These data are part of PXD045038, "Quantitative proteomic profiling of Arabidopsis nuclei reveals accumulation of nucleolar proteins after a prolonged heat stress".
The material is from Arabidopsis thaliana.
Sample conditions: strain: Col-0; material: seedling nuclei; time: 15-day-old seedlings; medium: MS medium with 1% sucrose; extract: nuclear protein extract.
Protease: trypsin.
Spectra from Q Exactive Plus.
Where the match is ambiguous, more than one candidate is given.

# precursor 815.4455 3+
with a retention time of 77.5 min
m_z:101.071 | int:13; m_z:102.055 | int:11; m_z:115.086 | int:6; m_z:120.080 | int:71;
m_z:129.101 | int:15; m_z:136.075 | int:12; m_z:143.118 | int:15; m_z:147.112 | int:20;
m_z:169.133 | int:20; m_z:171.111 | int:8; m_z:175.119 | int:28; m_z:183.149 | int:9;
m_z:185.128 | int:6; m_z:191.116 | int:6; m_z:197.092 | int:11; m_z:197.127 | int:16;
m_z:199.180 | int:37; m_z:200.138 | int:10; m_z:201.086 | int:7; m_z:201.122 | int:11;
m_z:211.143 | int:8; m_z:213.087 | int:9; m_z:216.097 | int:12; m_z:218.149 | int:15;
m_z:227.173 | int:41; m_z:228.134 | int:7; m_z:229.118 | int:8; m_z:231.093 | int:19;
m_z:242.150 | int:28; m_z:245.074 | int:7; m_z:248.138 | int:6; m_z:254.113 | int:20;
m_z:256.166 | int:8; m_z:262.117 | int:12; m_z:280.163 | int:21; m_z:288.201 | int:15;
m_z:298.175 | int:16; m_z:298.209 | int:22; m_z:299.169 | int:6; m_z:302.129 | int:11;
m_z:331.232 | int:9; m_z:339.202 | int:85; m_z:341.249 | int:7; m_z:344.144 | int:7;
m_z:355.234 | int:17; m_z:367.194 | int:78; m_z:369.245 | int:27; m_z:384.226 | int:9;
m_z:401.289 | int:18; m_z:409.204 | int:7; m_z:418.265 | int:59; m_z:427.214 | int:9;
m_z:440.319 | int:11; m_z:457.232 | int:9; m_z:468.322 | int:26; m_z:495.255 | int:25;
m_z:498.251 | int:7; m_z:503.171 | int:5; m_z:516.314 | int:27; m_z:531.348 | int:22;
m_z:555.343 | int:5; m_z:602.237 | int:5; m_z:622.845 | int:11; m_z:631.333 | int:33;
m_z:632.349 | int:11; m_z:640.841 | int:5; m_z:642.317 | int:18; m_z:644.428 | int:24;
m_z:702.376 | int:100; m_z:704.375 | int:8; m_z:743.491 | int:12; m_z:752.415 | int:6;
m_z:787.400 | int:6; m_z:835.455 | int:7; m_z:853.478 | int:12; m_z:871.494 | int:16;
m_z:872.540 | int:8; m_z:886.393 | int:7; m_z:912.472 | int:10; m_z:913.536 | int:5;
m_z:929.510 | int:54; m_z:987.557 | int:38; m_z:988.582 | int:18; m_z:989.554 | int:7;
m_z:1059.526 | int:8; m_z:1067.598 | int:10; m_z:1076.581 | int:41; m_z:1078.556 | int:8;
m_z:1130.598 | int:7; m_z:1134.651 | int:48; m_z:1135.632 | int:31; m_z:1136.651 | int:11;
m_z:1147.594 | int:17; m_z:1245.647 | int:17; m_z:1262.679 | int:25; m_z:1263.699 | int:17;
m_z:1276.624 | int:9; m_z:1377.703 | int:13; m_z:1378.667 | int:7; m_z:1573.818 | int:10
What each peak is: y1 at 175.119; y2 at 288.201; y3 at 401.289; y4 at 516.314; y5 at 631.333; y6 at 702.376; y8 at 929.510; y9 at 1076.581; y10 at 1147.594; y12 at 1377.703; y14 at 1573.818; y14²⁺ at 787.400; b2 at 227.173; b3 at 298.209; b4 at 369.245; b5 at 468.322; b6 at 555.343; b9 at 871.494; b11 at 1067.598; y8-NH3 at 912.472; y9-NH3 at 1059.526; y10-NH3 at 1130.598; b9-H2O at 853.478; a2 at 199.180; a5 at 440.319; int(AAV) at 242.150; int(LAA) at 256.166; int(TPV-H2O) at 280.163; int(TPV) at 298.175; int(NLA) at 299.169; int(DDI) at 344.144; int(LAAV) at 355.234; int(PVTE) at 427.214; int(PVTEA) at 498.251; imm. Q at 101.071; imm. E at 102.055; imm. F at 120.080
Candidates:
* LLAAVSQSTPVTEAFNLADDILR, probability 0.99
Mods: none
Monoisotopic mass: 2443.2959 Da
Precursor error: +7.7 ppm
Explained intensity: 45%
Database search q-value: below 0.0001
Measured neutral mass: 2443.315 Da
Order not shown by the fragments: Q7-T9, P10-V11, T12-E13, N16-L17